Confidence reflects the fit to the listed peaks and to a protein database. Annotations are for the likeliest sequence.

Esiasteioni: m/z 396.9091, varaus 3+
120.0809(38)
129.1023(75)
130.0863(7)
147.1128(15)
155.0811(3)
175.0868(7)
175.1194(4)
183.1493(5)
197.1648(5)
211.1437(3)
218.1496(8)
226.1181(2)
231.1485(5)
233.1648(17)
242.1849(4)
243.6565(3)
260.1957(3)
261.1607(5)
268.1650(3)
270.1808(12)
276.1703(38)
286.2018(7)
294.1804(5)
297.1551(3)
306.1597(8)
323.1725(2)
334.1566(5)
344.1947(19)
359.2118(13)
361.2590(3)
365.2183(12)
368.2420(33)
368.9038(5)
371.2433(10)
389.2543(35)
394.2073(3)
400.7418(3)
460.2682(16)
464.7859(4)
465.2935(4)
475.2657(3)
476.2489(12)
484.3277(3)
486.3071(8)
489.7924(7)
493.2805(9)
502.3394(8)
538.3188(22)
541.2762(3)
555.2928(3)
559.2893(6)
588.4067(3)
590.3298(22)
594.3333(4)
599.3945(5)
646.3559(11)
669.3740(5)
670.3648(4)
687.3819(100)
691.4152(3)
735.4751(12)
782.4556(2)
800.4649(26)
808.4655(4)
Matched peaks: 147.1128 [y1+] | 294.1804 [y2+] | 365.2183 [y3+] | 493.2805 [y4+] | 590.3298 [y5+] | 687.3819 [y6+] | 344.1947 [y6++] | 800.4649 [y7+] | 464.7859 [y8++] | 538.3188 [y9++] | 359.2118 [y9+++] | 261.1607 [b2+] | 389.2543 [b3+] | 502.3394 [b4+] | 599.3945 [b5+] | 129.1023 [y1-H2O+] | 130.0863 [y1-NH3+] | 276.1703 [y2-H2O+] | 475.2657 [y4-H2O+] | 476.2489 [y4-NH3+] | 371.2433 [b3-H2O+] | 484.3277 [b4-H2O+] | 233.1648 [a2+] | 361.2590 [a3+] | 183.1493 [int IP-CO] | 211.1437 [int IP] | 226.1181 [int PQ] | 242.1849 [int KI] | 297.1551 [int PQA] | 323.1725 [int PPQ] | 394.2073 [int PPQA] | 486.3071 [int FKIP] | 541.2762 [int PPQAF] | 120.0809 [F immonium]
Suggested sequence: IFKIPPQAFK - 0.99
Molecular formula: C60H93N13O12
Theoretical neutral mass: 1187.7067 Da
Error: -1.0 ppm
Intensity explained: 73%

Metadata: Recorded for this sample: run type: standard. Fragmentation | HCD. Material: synthetic peptides.